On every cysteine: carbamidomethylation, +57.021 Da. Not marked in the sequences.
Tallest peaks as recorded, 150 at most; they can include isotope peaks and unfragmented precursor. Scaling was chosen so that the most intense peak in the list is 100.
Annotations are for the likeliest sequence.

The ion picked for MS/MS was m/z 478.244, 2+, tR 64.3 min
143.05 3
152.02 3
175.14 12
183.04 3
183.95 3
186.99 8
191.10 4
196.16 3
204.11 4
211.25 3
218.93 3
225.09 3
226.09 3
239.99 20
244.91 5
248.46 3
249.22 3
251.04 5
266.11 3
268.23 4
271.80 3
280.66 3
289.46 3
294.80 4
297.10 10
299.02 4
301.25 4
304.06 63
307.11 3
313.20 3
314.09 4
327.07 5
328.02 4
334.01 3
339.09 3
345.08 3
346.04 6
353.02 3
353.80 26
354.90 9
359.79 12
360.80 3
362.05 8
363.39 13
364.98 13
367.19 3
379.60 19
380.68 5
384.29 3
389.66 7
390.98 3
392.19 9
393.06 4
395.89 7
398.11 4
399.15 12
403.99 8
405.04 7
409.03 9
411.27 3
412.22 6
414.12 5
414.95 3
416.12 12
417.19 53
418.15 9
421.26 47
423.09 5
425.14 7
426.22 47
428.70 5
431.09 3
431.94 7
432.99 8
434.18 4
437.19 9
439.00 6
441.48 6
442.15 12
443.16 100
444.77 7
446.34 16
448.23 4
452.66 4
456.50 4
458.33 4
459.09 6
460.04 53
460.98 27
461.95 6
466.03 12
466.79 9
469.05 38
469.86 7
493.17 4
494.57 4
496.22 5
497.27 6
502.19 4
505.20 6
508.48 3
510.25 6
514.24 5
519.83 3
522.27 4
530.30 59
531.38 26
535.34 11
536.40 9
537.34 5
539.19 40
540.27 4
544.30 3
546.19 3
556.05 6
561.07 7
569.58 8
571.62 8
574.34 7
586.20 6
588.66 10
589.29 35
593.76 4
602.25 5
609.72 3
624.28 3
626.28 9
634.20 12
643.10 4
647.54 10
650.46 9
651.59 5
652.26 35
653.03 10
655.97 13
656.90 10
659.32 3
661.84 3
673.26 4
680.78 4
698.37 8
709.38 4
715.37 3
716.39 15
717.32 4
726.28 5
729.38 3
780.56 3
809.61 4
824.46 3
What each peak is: 304.06 y2, 530.30 y4, 417.19 y3, 426.22 b4, 539.19 b5, 469.05 p-H2O^2+, 652.26 b6, 531.38 y4 iso1, 239.99 b2, 716.39 y6, 399.15 y3-H2O, 634.20 b6-H2O, 175.14 y1, 297.10 b3, 418.15 y3 iso1, 409.03 b4-NH3, 698.37 y6-H2O, 540.27 b5 iso1, 717.32 y6 iso1, 659.32 y5
Rank 1: [-17.0265]-QQGELLER (0.99)
Mods: cyclisation to pyroglutamate on the N-terminus; Theoretical neutral mass: 954.4771 Da; Matched intensity: 33%; Bonds covered: 6 of 7; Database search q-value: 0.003; Neutral mass: 954.473 Da; Order not fixed by the main ion series: Q1-Q2

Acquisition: Sampled organism(s): Homo sapiens. Recorded for this sample: strain: CAL-51; material: cell lysate immunoprecipitate; health: breast carcinoma; treatment: control IgG; extract: SDS-PAGE gel band above 170 kDa. The peptides come from proteins digested with trypsin. The measurements were made on LTQ Orbitrap Elite. Fragment tolerance: 0.5 m/z.